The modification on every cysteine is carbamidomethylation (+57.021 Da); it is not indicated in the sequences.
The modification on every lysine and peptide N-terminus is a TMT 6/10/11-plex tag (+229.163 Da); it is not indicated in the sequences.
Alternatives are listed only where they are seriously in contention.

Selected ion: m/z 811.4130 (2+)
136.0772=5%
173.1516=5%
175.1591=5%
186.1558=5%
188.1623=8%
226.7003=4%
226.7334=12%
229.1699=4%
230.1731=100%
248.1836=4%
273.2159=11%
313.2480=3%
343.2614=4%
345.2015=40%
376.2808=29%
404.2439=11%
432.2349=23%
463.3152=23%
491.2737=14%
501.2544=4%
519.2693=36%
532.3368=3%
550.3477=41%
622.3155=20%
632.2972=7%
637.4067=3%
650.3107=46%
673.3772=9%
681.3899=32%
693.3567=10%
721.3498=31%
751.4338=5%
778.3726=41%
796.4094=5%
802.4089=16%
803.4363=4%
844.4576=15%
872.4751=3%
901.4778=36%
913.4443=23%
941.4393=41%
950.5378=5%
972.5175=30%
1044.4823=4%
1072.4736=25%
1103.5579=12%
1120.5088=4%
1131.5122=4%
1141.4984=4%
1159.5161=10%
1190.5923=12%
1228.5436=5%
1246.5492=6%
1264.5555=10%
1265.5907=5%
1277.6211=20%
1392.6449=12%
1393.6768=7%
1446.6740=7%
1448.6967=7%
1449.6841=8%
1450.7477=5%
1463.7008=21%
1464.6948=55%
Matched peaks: 136.0772 (imm Y) | 230.1731 (intact tag) | 345.2015 (b1+) | 376.2808 (y1+) | 404.2439 (a2+) | 432.2349 (b2+) | 463.3152 (y2+) | 491.2737 (a3+) | 501.2544 (b3-H2O+) | 519.2693 (b3+) | 532.3368 (y3-H2O+) | 550.3477 (y3+) | 622.3155 (a4+) | 632.2972 (b4-H2O+) | 650.3107 (b4+) | 681.3899 (y4+) | 693.3567 (a5+) | 721.3498 (b5+) | 778.3726 (b6+) | 802.4089 (precursor-H2O++) | 844.4576 (y5+) | 901.4778 (y6+) | 913.4443 (a7+) | 941.4393 (b7+) | 972.5175 (y7+) | 1044.4823 (a8+) | 1072.4736 (b8+) | 1103.5579 (y8+) | 1131.5122 (a9+) | 1141.4984 (b9-H2O+) | 1159.5161 (b9+) | 1190.5923 (y9+) | 1228.5436 (b10-H2O+) | 1246.5492 (b10+) | 1277.6211 (y10+)
Call: DSSMAGYMSSK
Conf.: 99%
Elemental formula: C62[13C]8H114N14[15N]2O23S2
Calculated mass: 1620.7893 Da
Intensity explained: 76%
Bond coverage: 10 of 10
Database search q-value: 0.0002

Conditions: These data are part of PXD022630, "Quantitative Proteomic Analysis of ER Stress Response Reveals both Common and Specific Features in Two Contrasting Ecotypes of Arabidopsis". The biological source of the sample is Arabidopsis thaliana. Sample details: material: whole seedlings. Proteolysis: trypsin. Acquisition: HCD on Q Exactive.